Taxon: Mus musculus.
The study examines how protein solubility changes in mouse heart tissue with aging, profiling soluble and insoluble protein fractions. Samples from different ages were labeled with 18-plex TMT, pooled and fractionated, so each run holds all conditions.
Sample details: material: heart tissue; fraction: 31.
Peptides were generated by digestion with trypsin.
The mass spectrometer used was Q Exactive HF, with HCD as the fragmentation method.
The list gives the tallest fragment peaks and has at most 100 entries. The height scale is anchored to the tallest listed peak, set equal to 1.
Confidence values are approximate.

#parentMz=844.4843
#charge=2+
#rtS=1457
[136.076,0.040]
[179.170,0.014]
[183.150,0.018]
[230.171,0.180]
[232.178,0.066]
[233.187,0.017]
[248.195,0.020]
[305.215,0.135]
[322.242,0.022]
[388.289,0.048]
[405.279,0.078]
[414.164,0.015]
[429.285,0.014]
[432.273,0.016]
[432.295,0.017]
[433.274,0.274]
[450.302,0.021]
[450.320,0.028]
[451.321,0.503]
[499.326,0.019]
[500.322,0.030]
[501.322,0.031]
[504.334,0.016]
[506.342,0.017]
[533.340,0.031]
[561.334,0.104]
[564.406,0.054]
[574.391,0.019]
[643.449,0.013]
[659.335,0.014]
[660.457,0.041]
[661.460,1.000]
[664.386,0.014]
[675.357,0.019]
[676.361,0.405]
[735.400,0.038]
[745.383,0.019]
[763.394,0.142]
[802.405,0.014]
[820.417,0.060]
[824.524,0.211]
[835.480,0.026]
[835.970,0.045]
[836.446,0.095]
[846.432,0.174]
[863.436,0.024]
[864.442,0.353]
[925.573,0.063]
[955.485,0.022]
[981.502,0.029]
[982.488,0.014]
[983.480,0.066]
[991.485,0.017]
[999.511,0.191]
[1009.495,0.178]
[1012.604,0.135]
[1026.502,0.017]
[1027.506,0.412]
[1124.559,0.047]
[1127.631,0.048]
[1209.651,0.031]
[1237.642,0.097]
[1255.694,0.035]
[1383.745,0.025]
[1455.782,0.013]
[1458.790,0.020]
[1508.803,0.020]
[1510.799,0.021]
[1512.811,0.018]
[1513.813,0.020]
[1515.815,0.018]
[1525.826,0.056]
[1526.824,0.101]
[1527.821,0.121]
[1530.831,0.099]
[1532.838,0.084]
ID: (+304.21)-QQDSTYPIK(+304.21)
Reliability: 0.99
Mods: a TMTpro tag on the N-terminus and a TMTpro tag on K9; Theoretical neutral mass: 1686.9438 Da; Precursor mass error: +6.1 ppm; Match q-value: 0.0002; Protein match: Dolichyl-diphosphooligosaccharide--protein glycosyltransferase subunit STT3A (Stt3a, P46978); Residues: 445-453; Measured neutral mass: 1686.954 Da; Order taken from the database: none
Annotated peaks:
Imm-Y	136.076
tag ion	305.215
a1	405.279
b1	433.274
y1	451.321
a2	533.340
b2	561.334
y2	564.406
y3-H2O	643.449
b3-NH3	659.335
y3	661.460
b3	676.361
a4	735.400
b4-H2O	745.383
b4	763.394
y4	824.524
precursor-H2O++	835.480
precursor-NH3++	835.970
a5	836.446
b5-H2O	846.432
b5	864.442
y5	925.573
a6	999.511
b6-H2O	1009.495
y6	1012.604
b6	1027.506
b7	1124.559
y7	1127.631
a8	1209.651
b8	1237.642
y8	1255.694